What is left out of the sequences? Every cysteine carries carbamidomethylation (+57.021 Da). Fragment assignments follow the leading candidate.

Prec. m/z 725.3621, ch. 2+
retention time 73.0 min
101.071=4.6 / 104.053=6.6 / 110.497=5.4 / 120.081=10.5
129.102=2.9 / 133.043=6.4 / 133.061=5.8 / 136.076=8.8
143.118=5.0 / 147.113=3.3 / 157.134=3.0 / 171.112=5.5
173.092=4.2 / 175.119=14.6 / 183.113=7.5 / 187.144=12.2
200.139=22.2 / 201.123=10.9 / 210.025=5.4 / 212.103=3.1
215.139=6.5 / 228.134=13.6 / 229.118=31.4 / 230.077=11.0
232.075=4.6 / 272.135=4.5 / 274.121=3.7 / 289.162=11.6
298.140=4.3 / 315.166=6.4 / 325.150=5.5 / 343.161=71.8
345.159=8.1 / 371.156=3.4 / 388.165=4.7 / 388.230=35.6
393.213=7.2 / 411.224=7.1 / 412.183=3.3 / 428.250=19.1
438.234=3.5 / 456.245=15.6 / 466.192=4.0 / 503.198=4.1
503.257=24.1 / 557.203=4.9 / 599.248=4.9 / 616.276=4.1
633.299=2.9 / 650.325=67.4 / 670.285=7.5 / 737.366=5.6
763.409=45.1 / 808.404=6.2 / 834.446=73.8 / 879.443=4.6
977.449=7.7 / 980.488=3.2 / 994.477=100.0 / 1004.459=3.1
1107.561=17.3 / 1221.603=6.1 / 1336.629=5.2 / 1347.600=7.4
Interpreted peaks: y1 = 175.119 | y2 = 289.162 | y3 = 388.230 | y4 = 503.257 | y5 = 650.325 | y6 = 763.409 | y7 = 834.446 | y8 = 994.477 | y9 = 1107.561 | y10 = 1221.603 | y11 = 1336.629 | b2 = 229.118 | b3 = 343.161 | b4 = 456.245 | b5 = 616.276 | y2-NH3 = 272.135 | y5-NH3 = 633.299 | y8-NH3 = 977.449 | b3-H2O = 325.150 | b4-H2O = 438.234 | b5-NH3 = 599.248 | b6-NH3 = 670.285 | a2 = 201.123 | a3 = 315.166 | a4 = 428.250 | internal-NL-CO = 200.139 | internal-NL = 228.134 | internal-DN = 230.077 | internal-CA = 232.075 | internal-LC = 274.121 | internal-LCA = 345.159 | internal-NLC = 388.165 | Imm-F = 120.081 | Imm-C(cam) = 133.043
Peptide: LDNLCAIFDVNR
Confidence in the match: 99%
Chemical formula: C62H100N18O20S | Theoretical neutral mass: 1448.7082 Da | Precursor mass error: +1.0 ppm | Share of listed intensity explained: 81% | Backbone bonds with an ion: 11 of 11 | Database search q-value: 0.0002 | Order taken from the database: none

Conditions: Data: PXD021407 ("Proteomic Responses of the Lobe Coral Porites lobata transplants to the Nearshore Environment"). The specimen is from Porites lobata. Digest: trypsin. Measured on Q Exactive (HCD).